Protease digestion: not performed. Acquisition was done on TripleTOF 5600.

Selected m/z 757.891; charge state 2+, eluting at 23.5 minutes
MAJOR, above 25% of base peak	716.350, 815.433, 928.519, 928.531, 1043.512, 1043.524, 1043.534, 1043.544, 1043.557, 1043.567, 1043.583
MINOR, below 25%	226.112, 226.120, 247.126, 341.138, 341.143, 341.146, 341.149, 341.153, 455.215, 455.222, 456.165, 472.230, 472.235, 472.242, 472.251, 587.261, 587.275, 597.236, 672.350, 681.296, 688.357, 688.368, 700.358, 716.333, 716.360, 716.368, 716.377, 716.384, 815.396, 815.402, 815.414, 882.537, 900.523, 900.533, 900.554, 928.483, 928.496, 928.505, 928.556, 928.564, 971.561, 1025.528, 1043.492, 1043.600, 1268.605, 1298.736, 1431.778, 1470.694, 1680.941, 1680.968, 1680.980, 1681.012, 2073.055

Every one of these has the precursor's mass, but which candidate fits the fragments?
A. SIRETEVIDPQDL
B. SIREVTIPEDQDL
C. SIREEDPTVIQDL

It's A: SIRETEVIDPQDL.

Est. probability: 99%
Assigned peaks: 247.126 = y2 | 472.242 = y4 | 587.261 = y5 | 700.358 = y6 | 928.483 = y8 | 716.360 = b6 | 815.433 = b7 | 928.505 = b8 | 1043.534 = b9 | 1268.605 = b11 | 455.215 = y4-NH3 | 1025.528 = b9-H2O | 688.368 = a6 | 900.523 = a8